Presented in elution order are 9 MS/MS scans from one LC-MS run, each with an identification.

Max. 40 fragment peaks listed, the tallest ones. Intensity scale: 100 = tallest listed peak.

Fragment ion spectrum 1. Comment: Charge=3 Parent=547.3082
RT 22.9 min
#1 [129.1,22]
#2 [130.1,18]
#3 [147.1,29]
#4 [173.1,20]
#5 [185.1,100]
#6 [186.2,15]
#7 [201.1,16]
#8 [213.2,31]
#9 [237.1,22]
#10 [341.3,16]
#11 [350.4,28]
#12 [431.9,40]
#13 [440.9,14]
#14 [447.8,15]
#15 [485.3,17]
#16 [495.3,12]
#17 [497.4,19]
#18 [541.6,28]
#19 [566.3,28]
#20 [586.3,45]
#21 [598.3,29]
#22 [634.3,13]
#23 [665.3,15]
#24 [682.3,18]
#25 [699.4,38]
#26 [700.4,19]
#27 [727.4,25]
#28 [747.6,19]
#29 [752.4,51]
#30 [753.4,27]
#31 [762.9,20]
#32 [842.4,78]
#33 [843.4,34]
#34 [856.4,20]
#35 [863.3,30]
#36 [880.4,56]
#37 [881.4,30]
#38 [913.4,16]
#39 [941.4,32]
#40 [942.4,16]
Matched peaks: y1 at 147.1; y5 at 586.3; y6 at 699.4; y6²⁺ at 350.4; y8 at 913.4; b4 at 485.3; b5 at 598.3; b6 at 727.4; b7 at 842.4; b8 at 941.4; b13²⁺ at 747.6; y1-H2O at 129.1; y6-NH3 at 682.3; parent-H2O³⁺ at 541.6; y6+i at 700.4; b7+i at 843.4; b8+i at 942.4
Possible identities:
1. NRITLEDVISHSKK, 99%
Mods: none | Calculated monoisotopic mass: 1638.9053 Da | Explained intensity: 44% | Cleavages seen: 7 of 13 | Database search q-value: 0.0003 | From protein: Ras GTPase-activating-like protein IQGAP2 (IQGAP2, Q13576) | Species: Homo sapiens | Residues the ladder does not order: N1-T4, S10-K13

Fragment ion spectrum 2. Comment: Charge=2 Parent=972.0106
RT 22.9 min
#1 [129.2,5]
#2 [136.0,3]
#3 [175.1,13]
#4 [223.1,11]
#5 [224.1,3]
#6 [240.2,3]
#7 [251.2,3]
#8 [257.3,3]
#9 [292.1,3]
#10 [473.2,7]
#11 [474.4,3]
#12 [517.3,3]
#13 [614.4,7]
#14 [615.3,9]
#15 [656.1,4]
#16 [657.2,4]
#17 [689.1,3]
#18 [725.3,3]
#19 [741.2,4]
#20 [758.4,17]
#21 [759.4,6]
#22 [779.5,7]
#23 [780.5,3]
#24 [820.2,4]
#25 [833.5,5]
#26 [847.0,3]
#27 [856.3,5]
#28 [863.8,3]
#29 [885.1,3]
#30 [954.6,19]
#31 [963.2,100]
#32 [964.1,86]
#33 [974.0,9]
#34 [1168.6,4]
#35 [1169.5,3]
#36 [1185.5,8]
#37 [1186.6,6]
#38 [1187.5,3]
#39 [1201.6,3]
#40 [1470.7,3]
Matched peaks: y1 at 175.1; y4 at 473.2; y13²⁺ at 779.5; b4 at 517.3; b12 at 1470.7; y7-NH3 at 856.3; b2-NH3 at 240.2; b6-NH3 at 741.2; b6 or y6 at 758.4; y10 or b10 at 1185.5; parent-H2O²⁺ at 963.2
Possible identities:
1. QKEMLQAQLDREAQVR, 99%
Mods: none | Calculated monoisotopic mass: 1942.0054 Da | Explained intensity: 43% | Cleavages seen: 4 of 15 | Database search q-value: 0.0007 | From protein: Stalled ribosome sensor GCN1 (GCN1, Q92616) | Species: Homo sapiens | Residues the ladder does not order: Q1-E3, L5-E12, A13-V15

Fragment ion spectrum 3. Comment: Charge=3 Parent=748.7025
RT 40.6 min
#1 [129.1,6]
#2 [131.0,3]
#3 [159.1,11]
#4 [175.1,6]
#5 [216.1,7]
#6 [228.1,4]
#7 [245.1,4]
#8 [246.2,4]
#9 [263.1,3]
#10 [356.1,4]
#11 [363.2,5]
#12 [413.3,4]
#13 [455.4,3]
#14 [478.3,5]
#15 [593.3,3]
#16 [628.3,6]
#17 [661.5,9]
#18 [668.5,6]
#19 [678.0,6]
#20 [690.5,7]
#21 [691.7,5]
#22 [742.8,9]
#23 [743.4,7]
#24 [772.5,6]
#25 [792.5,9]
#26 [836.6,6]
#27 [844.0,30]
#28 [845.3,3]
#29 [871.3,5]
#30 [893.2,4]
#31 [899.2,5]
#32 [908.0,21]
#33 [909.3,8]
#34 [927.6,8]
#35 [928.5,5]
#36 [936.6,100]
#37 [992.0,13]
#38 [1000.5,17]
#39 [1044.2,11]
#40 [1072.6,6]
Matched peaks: y1 at 175.1; y7²⁺ at 413.3; y14²⁺ at 772.5; y15²⁺ at 836.6; y16²⁺ at 893.2; y17²⁺ at 936.6; b19²⁺ at 992.0; y17-H2O²⁺ at 927.6; parent-H2O³⁺ at 742.8
Possible identities:
1. GDSLSLKGETVNDCHAEIISR, 90%
From protein: Double-stranded RNA-specific adenosine deaminase (ADAR, P55265) | Species: Homo sapiens

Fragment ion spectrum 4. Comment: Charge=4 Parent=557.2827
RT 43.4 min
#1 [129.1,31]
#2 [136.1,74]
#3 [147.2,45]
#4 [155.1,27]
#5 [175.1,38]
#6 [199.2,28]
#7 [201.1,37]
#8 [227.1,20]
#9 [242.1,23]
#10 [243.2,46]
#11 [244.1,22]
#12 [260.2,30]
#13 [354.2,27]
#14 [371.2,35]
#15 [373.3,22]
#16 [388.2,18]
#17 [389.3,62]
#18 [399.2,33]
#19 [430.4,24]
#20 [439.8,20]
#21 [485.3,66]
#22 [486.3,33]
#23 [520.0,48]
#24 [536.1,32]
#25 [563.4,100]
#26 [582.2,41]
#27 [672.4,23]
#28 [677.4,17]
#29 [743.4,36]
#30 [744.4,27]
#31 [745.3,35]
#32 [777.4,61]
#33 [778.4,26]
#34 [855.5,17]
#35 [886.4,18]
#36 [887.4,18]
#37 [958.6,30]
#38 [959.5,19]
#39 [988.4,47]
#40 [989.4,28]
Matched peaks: y1 at 175.1; y4 at 430.4; y7 at 777.4; y7²⁺ at 389.3; y8²⁺ at 439.8; y10²⁺ at 520.0; y11²⁺ at 563.4; y13²⁺ at 677.4; b3²⁺ at 129.1; b4 at 371.2; b6 at 582.2; b7 at 745.3; b7²⁺ at 373.3; b9 at 988.4; b4-NH3 at 354.2; b8-H2O at 855.5; immonium Y at 136.1; y7+i at 778.4; b9+i at 989.4
Possible identities:
1. KGANPNYQDISGCTPLHLAAR, 90%
From protein: E3 ubiquitin-protein ligase HACE1 (HACE1, Q8IYU2) | Species: Homo sapiens

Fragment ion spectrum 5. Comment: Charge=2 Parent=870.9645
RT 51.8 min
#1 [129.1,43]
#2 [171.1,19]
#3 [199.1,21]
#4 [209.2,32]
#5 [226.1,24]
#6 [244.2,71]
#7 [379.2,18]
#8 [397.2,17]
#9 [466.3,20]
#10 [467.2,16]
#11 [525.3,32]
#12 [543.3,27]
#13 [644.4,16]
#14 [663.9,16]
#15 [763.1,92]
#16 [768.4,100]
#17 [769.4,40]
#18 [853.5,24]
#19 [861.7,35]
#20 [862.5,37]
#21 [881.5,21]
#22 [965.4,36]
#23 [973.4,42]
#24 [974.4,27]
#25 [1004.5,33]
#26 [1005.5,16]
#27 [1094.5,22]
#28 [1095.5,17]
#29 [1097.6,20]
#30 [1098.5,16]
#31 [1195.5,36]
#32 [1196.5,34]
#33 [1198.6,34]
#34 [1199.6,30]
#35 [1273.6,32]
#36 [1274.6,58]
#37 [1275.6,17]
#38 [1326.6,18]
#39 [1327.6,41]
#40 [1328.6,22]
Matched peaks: y2 at 244.2; y7 at 768.4; y8 at 881.5; y10 at 1097.6; y11 at 1198.6; y12 at 1327.6; b2 at 171.1; b5 at 543.3; b6 at 644.4; b9 at 973.4; y1-H2O at 129.1; y2-H2O at 226.1; b4-NH3 at 397.2; b5-H2O at 525.3; parent-H2O²⁺ at 861.7; y7+i at 769.4; b9+i at 974.4; y10+i at 1098.5; y11+i at 1199.6; y12+i at 1328.6
Possible identities:
1. GLDKETCLIPAVQEPK, 90%
From protein: Ubiquitin conjugation factor E4 A (UBE4A, Q14139) | Species: Homo sapiens

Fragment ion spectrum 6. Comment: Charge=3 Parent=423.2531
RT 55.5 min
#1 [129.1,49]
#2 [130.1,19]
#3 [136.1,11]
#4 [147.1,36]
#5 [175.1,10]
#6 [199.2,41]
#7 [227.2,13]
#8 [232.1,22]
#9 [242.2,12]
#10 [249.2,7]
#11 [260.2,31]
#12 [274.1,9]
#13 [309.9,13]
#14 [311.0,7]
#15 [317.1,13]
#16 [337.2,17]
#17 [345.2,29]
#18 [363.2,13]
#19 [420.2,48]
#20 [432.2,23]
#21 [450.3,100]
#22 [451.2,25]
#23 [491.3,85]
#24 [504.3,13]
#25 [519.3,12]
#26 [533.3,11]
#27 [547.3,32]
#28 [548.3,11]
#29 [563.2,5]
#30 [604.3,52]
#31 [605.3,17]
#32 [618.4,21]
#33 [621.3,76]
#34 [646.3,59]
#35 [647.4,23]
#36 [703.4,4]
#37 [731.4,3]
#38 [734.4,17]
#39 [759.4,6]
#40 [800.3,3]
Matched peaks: y1 at 147.1; y2 at 260.2; y3 at 363.2; y4 at 420.2; y5 at 491.3; y6 at 604.3; y7 at 703.4; y8 at 800.3; b2 at 227.2; y1-H2O at 129.1; y2-H2O at 242.2; y3-H2O at 345.2; b3-H2O at 337.2; b4-H2O at 450.3; b5-H2O at 547.3; b6-H2O at 646.3; b7-H2O at 759.4; a2 at 199.2; y6+i at 605.3; b6-H2O+i at 647.4
Possible identities:
1. EPKLPVLAGCLK, 90%
From protein: DNA-dependent protein kinase catalytic subunit (PRKDC, P78527) | Species: Homo sapiens

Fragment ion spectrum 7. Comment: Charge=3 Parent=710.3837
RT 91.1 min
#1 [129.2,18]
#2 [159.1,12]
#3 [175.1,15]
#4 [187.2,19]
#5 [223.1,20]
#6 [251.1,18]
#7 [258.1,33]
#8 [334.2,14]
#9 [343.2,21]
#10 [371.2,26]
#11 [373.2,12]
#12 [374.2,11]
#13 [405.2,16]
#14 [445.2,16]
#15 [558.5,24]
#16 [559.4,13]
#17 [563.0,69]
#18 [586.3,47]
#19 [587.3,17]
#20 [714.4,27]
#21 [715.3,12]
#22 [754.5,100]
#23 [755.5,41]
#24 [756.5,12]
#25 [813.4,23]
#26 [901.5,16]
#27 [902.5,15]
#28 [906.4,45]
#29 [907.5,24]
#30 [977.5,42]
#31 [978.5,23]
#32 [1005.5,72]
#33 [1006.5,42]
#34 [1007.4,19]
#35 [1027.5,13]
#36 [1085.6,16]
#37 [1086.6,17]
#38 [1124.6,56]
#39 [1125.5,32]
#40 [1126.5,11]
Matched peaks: y1 at 175.1; y4 at 374.2; y5 at 445.2; y5²⁺ at 223.1; y6 at 558.5; y8 at 754.5; y11 at 1027.5; y12 at 1124.6; y12²⁺ at 563.0; b8 at 906.4; b9 at 1005.5; a3 at 373.2; y8+i at 755.5; b8+i at 907.5; b9+i at 1006.5; y12+i at 1125.5
Possible identities:
1. MRLFVSDGVPGCLPVLAAAGR, 90%
From protein: Methionine--tRNA ligase, cytoplasmic (MARS1, P56192) | Species: Homo sapiens

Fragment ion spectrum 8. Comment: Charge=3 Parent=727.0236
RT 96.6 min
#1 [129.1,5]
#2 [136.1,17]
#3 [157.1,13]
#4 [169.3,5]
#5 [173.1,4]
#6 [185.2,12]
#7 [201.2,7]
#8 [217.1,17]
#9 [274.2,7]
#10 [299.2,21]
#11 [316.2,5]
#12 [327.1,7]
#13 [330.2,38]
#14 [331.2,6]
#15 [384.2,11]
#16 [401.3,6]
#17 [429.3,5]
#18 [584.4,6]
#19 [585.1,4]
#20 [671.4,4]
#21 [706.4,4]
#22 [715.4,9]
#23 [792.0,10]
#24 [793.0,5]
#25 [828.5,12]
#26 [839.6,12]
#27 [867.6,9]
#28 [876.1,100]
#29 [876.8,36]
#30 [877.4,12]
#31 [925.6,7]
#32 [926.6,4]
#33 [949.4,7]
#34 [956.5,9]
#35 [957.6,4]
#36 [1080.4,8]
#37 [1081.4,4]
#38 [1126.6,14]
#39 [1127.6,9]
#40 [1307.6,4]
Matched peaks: y2 at 274.2; y6 at 706.4; y8 at 949.4; y9 at 1080.4; y11 at 1307.6; y13²⁺ at 792.0; y15²⁺ at 876.1; y15³⁺ at 584.4; y16²⁺ at 925.6; b2 at 217.1; b3 at 330.2; b4 at 429.3; b6²⁺ at 299.2; y1-H2O at 157.1; a4 at 401.3; y9+i at 1081.4
Possible identities:
1. TDLVPAFQNLMKDCEAEVR, 90%
From protein: Serine/threonine-protein phosphatase 2A 65 kDa regulatory subunit A alpha isoform (PPP2R1A, P30153) | Species: Homo sapiens

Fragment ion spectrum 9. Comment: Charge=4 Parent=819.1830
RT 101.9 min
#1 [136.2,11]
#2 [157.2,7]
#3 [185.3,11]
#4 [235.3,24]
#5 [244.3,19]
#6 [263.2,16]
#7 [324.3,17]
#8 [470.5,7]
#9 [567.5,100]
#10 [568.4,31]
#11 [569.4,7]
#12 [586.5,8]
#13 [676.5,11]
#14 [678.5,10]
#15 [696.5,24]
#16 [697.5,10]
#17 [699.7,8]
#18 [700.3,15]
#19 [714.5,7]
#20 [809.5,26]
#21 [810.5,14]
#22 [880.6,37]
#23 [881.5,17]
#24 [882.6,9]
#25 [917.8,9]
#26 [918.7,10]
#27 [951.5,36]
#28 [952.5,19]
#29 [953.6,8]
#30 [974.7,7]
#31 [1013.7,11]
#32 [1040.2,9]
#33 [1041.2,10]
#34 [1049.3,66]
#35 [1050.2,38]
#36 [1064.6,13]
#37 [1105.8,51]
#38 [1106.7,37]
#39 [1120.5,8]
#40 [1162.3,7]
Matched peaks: y2 at 244.3; y4 at 470.5; y5 at 567.5; y6 at 696.5; y7 at 809.5; y8 at 880.6; y9 at 951.5; y10 at 1064.6; b2 at 263.2; b18²⁺ at 1013.7; b19²⁺ at 1049.3; b20²⁺ at 1105.8; b21²⁺ at 1162.3; y6-H2O at 678.5; b19-H2O²⁺ at 1040.2; a2 at 235.3; immonium Y at 136.2; y5+i at 568.4; y6+i at 697.5; y7+i at 810.5; y8+i at 881.5; y9+i at 952.5
Possible identities:
1. YVECSALTQKGLKNVFDEAILAALEPPEPK, 90%
From protein: Cell division control protein 42 homolog (CDC42, P60953) | Species: Homo sapiens

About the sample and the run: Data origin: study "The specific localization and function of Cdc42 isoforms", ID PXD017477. Sample origin: Homo sapiens. Conditions of this sample: strain: HEK; material: cell lysate; extract: GFP-Trap immunoprecipitation, on-bead trypsin/LysC digest; time: 2 days after transfection. Protease: trypsin. Instrument: Orbitrap Fusion, HCD. Fragment m/z values are accurate only to about 0.5.